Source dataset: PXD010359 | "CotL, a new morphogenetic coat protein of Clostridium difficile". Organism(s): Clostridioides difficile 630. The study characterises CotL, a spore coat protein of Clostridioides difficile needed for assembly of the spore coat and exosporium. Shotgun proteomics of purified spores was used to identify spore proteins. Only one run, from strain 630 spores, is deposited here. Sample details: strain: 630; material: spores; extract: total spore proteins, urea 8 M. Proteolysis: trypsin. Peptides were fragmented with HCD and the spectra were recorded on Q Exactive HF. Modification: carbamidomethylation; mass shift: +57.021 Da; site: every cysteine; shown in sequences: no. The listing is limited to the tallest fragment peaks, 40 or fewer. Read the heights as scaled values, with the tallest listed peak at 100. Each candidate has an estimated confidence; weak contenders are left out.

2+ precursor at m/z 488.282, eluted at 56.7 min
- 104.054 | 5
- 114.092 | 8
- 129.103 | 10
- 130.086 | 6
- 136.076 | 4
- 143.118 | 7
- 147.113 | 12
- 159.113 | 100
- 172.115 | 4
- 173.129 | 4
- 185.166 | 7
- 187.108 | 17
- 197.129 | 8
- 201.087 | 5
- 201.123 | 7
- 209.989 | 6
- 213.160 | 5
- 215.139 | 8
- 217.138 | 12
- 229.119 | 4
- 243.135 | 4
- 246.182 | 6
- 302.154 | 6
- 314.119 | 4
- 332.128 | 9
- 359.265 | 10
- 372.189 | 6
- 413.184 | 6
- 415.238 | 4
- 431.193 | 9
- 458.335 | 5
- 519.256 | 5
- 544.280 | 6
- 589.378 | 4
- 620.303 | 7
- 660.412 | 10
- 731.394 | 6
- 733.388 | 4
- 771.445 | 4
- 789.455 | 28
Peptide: SVEAMVLVK
P(correct): 99%
Other possibilities: none
Mods: none
Chemical formula: C43H78N10O13S
Share of listed intensity explained: 73%
Bonds covered: 7 of 8
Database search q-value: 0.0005
Protein match: Uncharacterized protein (CD630_32880, Q180D3)
Protein positions: 57-65
Taxon: Clostridioides difficile
Observed mass: 974.549 Da
Stretches of unproven order: S1-V2
Peak assignments: 147.113 y1; 246.182 y2; 359.265 y3; 458.335 y4; 589.378 y5; 660.412 y6; 789.455 y7; 187.108 b2; 129.103 y1-H2O; 130.086 y1-NH3; 771.445 y7-H2O; 159.113 a2; 185.166 internal VL-CO; 201.087 internal EA; 201.123 internal VE-CO; 213.160 internal VL; 229.119 internal VE; 302.154 internal AMV; 314.119 internal EAM-H2O; 332.128 internal EAM; 415.238 internal AMVL; 431.193 internal VEAM; 104.054 immonium M